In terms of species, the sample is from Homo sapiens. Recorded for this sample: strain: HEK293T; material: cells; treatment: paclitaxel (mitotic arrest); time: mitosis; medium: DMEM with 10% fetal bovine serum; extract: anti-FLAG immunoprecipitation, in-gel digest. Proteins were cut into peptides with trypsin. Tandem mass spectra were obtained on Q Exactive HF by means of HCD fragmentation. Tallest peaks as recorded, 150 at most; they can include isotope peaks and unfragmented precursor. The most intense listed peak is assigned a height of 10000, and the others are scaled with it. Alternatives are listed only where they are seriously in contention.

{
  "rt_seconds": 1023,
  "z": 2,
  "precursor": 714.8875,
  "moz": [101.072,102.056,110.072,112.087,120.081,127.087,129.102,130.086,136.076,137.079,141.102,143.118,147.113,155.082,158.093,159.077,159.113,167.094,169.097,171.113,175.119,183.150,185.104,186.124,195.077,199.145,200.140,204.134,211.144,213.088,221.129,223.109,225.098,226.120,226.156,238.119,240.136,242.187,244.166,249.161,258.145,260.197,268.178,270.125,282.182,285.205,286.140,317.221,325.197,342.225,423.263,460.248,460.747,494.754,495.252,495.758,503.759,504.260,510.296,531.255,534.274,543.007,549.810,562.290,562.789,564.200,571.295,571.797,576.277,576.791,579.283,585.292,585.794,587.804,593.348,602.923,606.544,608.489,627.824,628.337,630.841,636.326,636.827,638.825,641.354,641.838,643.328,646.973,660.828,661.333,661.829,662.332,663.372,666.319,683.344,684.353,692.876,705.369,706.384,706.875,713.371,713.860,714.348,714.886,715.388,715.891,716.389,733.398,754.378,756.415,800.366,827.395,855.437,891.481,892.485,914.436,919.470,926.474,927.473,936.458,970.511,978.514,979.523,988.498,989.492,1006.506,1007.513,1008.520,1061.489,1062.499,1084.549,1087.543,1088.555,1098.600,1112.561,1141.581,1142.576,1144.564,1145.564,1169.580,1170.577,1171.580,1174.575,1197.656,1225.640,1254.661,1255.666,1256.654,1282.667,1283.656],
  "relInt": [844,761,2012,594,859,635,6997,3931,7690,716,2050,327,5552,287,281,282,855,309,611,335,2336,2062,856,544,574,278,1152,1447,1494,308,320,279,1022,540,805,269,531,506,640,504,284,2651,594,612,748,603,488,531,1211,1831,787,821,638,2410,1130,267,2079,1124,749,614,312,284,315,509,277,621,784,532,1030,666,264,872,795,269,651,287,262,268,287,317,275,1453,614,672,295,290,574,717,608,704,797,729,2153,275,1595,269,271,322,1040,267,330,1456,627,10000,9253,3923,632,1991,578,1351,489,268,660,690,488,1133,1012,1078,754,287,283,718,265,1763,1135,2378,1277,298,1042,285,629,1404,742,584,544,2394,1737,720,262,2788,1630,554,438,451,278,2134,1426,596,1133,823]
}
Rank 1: K(+57.02)RPPGYYSYLK
Reliability: 0.65
Not ruled out: (+57.02)-KRPPGYYSYLK (0.25)
Positional isomers that this scan does not fully resolve.
Species: Homo sapiens | Measured neutral mass: 1427.760 Da
Annotated peaks (top candidate): [(112.087, "immonium R-NH3"), (129.102, "y1-H2O"), (130.086, "y1-NH3"), (136.076, "immonium Y"), (137.079, "immonium Y M+1"), (147.113, "y1"), (242.187, "y2-H2O"), (260.197, "y2"), (325.197, "b2-NH3"), (342.225, "b2"), (423.263, "y3"), (460.248, "b7++"), (460.747, "b7++ M+1"), (494.754, "b8-H2O++"), (495.252, "b8-H2O++ M+1"), (495.758, "b8-H2O++ M+2"), (503.759, "b8++"), (504.260, "b8++ M+1"), (510.296, "y4"), (576.277, "b9-H2O++"), (585.292, "b9++"), (585.794, "b9++ M+1"), (593.348, "b5"), (641.838, "b10++"), (706.384, "p-NH3++"), (714.886, "p++"), (715.388, "p++ M+1"), (715.891, "p++ M+2"), (716.389, "p++ M+3"), (756.415, "b6"), (891.481, "a7"), (892.485, "a7 M+1"), (919.470, "b7"), (978.514, "a8"), (979.523, "a8 M+1"), (988.498, "b8-H2O"), (1006.506, "b8"), (1007.513, "b8 M+1"), (1008.520, "b8 M+2"), (1087.543, "y9"), (1088.555, "y9 M+1"), (1141.581, "a9"), (1142.576, "a9 M+1"), (1169.580, "b9"), (1170.577, "b9 M+1"), (1171.580, "b9 M+2"), (1225.640, "y10-H2O"), (1254.661, "a10"), (1255.666, "a10 M+1"), (1282.667, "b10")]